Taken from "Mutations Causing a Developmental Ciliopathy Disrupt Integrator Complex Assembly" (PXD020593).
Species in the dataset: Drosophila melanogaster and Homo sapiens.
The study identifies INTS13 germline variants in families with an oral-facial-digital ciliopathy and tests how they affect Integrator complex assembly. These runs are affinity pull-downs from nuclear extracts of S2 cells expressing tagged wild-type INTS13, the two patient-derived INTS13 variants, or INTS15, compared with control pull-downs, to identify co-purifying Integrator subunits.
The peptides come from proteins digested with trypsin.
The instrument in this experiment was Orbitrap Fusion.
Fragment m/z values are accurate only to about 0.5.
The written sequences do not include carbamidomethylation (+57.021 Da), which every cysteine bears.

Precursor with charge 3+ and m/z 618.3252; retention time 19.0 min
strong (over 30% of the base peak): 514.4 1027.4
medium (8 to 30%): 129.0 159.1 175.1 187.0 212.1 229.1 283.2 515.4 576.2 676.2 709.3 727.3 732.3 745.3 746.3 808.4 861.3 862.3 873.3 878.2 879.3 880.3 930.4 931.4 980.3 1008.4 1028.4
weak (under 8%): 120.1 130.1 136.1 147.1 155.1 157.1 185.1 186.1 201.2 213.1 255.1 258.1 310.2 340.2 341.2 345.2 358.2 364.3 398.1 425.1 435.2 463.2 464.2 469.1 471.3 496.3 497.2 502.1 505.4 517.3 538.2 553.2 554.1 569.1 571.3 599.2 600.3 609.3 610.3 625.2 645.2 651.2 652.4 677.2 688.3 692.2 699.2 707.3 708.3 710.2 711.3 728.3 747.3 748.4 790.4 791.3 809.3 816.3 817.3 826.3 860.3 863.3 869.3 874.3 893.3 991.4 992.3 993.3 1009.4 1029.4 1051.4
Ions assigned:
- b2²⁺, 129.0
- y1, 175.1
- a2, 229.1
- y3, 345.2
- b3, 358.2
- y12²⁺, 514.4
- b6-H2O, 553.2
- b6, 571.3
- y7, 688.3
- b8-H2O, 709.3
- b8, 727.3
- y8, 745.3
- y8 isotope, 746.3
- b9-H2O, 808.4
- y9, 816.3
- b9, 826.3
- y10, 873.3
- y10 isotope, 874.3
- y11, 930.4
- y11 isotope, 931.4
- b11, 980.3
- y12, 1027.4
- y12 isotope, 1028.4
Top hit: QQTGVGVGVPGGAGGNTAGLR
Chance of being right: 0.98
Chemical formula: C76H129N27O27
Calculated mass: 1851.9551 Da
Precursor mass error: -0.7 ppm
Intensity explained: 43%
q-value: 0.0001
Order taken from the database: G4-G6, V7-G8, G15-A18, G19-L20